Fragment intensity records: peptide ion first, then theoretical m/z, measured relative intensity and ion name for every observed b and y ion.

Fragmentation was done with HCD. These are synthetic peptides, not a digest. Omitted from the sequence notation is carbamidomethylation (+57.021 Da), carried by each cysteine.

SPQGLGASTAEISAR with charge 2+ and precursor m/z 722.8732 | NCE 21
175.119;3% y1
185.092;7% b2
246.156;5% y2
313.151;8% b3
333.188;19% y3
370.172;16% b4
446.272;10% y4
483.256;68% b5
538.291;1% y11++
540.278;15% b6
575.315;9% y5
611.315;24% b7
630.831;53% y13++
646.352;13% y6
679.357;24% y14++
698.347;9% b8
747.400;15% y7
799.394;4% b9
834.432;43% y8
870.432;4% b10
905.469;23% y9
962.490;100% y10
999.474;7% b11
1075.574;14% y11
1112.558;9% b12
1132.596;32% y12
1199.590;2% b13
1260.654;9% y13
1270.627;2% b14

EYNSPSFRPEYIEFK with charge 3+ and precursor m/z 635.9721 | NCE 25
147.113;3% y1
293.113;6% b2
294.181;13% y2
350.189;1% y5++
407.156;2% b3
423.224;2% y3
463.237;2% y7++
494.188;1% b4
536.308;1% y4
541.287;5% y8++
614.822;7% y9++
658.338;15% y10++
699.371;2% y5
706.864;100% y11++
750.380;30% y12++
807.402;36% y13++
828.414;1% y6
888.933;2% y14++
925.467;4% y7

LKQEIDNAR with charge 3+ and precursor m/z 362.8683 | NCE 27
175.119;40% y1
242.186;8% b2
246.156;26% y2
250.147;6% b4++
360.199;56% y3
370.245;6% b3
475.226;100% y4
487.257;32% y8++
499.287;26% b4
588.310;13% y5
612.372;4% b5
717.353;6% y6
845.411;7% y7

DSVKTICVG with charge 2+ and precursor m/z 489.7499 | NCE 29
175.108;64% y2
203.066;29% b2
302.135;5% b3
322.684;3% b6++
335.138;17% y3
402.700;35% b7++
430.230;7% b4
452.234;1% b8++
531.277;10% b5
644.361;56% b6
677.365;25% y6
776.433;16% y7
804.392;100% b7

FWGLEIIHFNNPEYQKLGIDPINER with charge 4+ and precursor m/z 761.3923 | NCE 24
175.119;1% y1
304.162;1% y2
314.674;2% y5++
334.155;65% b2
372.188;1% y6++
391.176;12% b3
418.204;1% y3
428.730;1% y7++
498.769;1% b8++
504.261;3% b4
513.783;1% y9++
531.289;1% y4
557.962;7% y14+++
572.303;1% b9++
577.830;2% y10++
595.976;1% y15+++
628.341;19% y5
633.303;2% b5
641.859;1% y11++
683.013;1% y17+++
686.346;3% b11++
710.698;1% b17+++
723.391;4% y12++
728.699;5% y18+++
729.706;2% b18+++
743.368;5% y6
746.387;1% b6
766.394;4% y19+++
767.400;2% b19+++
787.912;1% y13++
799.394;1% b13++
804.089;6% y20+++
805.743;1% b20+++
836.439;8% y14++
847.103;12% y21+++
856.452;2% y7
859.471;1% b7
884.798;6% y22+++
893.460;2% y15++
903.805;100% y23+++
913.474;8% y8
950.482;2% y16++
965.831;9% y24+++
996.530;1% b8
1024.016;3% y17++
1026.558;4% y9
1092.545;3% y18++
1094.055;1% b18++
1149.087;1% y19++
1150.597;1% b19++
1154.653;1% y10
1257.641;1% b10
1371.684;1% b11

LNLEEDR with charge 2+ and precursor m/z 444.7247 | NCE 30
175.119;23% y1
228.134;51% b2
290.146;19% y2
331.161;3% y5++
341.218;3% b3
419.188;45% y3
548.231;55% y4
661.315;100% y5
775.358;57% y6

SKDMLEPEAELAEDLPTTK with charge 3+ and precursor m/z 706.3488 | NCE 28
147.113;21% y1
437.729;11% y8++
446.261;74% y4
501.234;11% b9++
559.345;29% y5
565.755;13% b10++
575.286;24% b5
622.297;14% b11++
674.372;50% y6
704.328;46% b6
707.359;40% y13++
803.415;72% y7
874.452;100% y8
987.536;28% y9
1130.503;53% b10

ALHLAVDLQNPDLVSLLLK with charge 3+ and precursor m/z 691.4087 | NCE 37
147.113;22% y1
260.197;18% y2
322.187;79% b3
373.281;14% y3
435.271;46% b4
486.365;9% y4
499.318;17% y9++
506.309;49% b5
573.397;23% y5
605.377;22% b6
672.465;19% y6
720.404;100% b7
785.549;13% y7
833.488;27% b8
900.576;13% y8
997.629;34% y9
1111.672;14% y10

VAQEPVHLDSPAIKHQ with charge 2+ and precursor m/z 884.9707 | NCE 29
147.076;10% y1
171.113;5% b2
284.135;100% y2
299.171;22% b3
412.230;31% y3
428.214;18% b4
525.267;3% b5
525.314;3% y4
573.307;11% y10++
596.352;3% y5
622.817;2% b12++
624.335;7% b6
671.367;47% y12++
693.404;12% y6
735.889;8% y13++
761.394;17% b7
780.436;22% y7
799.918;9% y14++
811.936;13% b15++
835.436;10% y15++
874.478;16% b8
895.463;16% y8
989.505;21% b9
1008.547;15% y9
1076.537;11% b10
1145.606;19% y10
1173.590;1% b11
1244.627;13% b12
1341.727;31% y12
1357.711;22% b13
1470.770;4% y13
1485.806;37% b14

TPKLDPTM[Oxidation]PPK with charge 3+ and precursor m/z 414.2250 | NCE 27
147.113;9% y1
171.113;14% y3++
199.108;9% b2
244.166;27% y2
244.631;2% y4++
278.160;22% b5++
295.154;1% y5++
326.687;10% b6++
327.203;5% b3
341.218;100% y3
343.681;32% y6++
377.211;5% b7++
440.287;8% b4
450.728;2% b8++
488.254;36% y4
521.784;7% y9++
555.314;48% b5
570.310;29% y10++
589.301;19% y5
652.366;8% b6
686.354;30% y6
753.414;6% b7
801.381;4% y7
900.450;1% b8
914.465;7% y8

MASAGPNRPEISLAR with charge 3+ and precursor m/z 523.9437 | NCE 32
175.119;8% y1
203.085;12% b2
246.156;1% y2
290.117;5% b3
359.240;1% y3
393.229;1% y7++
446.272;2% y4
471.280;1% y8++
528.301;2% y9++
559.356;3% y5
576.828;19% y10++
605.339;47% y11++
640.857;24% y12++
684.373;100% y13++
719.892;50% y14++
785.452;6% y7

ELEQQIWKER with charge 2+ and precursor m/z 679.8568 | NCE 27
175.119;29% y1
243.134;31% b2
304.162;33% y2
372.177;13% b3
430.243;3% y6++
432.257;44% y3
494.272;35% y7++
500.235;9% b4
558.793;85% y8++
615.336;45% y9++
618.336;100% y4
628.294;21% b5
731.420;65% y5
741.378;17% b6
859.478;57% y6
927.457;5% b7
987.537;48% y7
1116.580;46% y8
1184.595;12% b9

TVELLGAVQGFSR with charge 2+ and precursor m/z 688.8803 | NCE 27
175.119;1% y1
201.123;20% b2
262.151;4% y2
330.166;29% b3
409.219;1% y3
443.250;25% b4
466.241;12% y4
467.759;2% y9++
524.301;1% y10++
556.334;6% b5
588.822;2% y11++
594.299;15% y5
613.356;1% b6
684.393;3% b7
693.368;18% y6
764.405;15% y7
783.461;2% b8
821.426;100% y8
934.510;37% y9
1047.595;16% y10
1115.609;1% b11
1176.637;21% y11